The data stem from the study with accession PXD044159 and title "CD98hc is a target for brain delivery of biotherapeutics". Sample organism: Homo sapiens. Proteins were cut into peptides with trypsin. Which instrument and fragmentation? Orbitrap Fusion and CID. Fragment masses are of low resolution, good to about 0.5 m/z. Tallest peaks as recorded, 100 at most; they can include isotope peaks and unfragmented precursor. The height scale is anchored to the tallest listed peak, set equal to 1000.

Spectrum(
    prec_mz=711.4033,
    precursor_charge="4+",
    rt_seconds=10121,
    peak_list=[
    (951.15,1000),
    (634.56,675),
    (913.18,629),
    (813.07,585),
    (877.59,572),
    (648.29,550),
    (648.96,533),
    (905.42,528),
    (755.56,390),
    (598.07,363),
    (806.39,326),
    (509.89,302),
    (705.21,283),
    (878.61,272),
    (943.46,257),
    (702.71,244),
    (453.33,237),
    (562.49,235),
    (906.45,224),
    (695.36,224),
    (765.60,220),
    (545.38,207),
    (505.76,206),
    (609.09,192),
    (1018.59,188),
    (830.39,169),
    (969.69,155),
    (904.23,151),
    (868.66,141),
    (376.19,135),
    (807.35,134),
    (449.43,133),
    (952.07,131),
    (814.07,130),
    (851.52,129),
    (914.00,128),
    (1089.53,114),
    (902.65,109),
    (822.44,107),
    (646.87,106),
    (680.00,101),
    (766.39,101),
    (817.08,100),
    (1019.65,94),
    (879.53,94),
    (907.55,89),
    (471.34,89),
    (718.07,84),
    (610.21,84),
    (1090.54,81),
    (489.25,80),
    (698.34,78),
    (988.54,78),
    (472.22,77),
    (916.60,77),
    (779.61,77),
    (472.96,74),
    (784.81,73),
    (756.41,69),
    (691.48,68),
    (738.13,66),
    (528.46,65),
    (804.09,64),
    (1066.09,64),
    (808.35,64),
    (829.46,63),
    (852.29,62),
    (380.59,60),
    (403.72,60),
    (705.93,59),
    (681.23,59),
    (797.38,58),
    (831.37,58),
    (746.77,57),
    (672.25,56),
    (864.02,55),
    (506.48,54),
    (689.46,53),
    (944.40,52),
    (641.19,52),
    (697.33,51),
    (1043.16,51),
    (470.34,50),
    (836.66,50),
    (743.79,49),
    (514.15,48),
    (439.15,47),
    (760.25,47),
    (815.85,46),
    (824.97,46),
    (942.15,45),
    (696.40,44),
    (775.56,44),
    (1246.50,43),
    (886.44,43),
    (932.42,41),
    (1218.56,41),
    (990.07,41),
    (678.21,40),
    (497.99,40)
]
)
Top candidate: [TMT6plex]-QIGYDVLAEDTITALLHNNRK[TMT6plex] (99%)
Mods: a TMT 6/10/11-plex tag on the N-terminus and a TMT 6/10/11-plex tag on K21
Elemental formula: C120[13C]8H210N32[15N]2O38
Precursor mass error: +3.0 ppm
Intensity explained: 49%
Bond coverage: 15 of 20
Protein match: Inositol 1,4,5-trisphosphate-gated calcium channel ITPR1 (ITPR1, Q14643)
Location: 584-604
Organism: Homo sapiens
Precursor neutral mass: 2841.584 Da
Stretches of unproven order: Q1-I2, G3-Y4, H17-R20
Assignments: 376.19 (y1+), 449.43 (y5++), 505.76 (y6++), 562.49 (y7++), 598.07 (y8++), 648.29 (y9++), 705.21 (y10++), 755.56 (y11++), 813.07 (y12++), 877.59 (y13++), 913.18 (y14++), 609.09 (y14+++), 969.69 (y15++), 646.87 (y15+++), 680.00 (y16+++), 471.34 (b2+), 691.48 (b4+), 806.39 (b5+), 905.42 (b6+), 1018.59 (b7+), 509.89 (b7++), 1089.53 (b8+), 1218.56 (b9+), 765.60 (b12-H2O++), 851.52 (b14-H2O++), 453.33 (b2-H2O+ or b6++), 718.07 (b11++ or y17+++), 807.35 (b5+ isotope), 906.45 (b6+ isotope), 1019.65 (b7+ isotope), 1090.54 (b8+ isotope)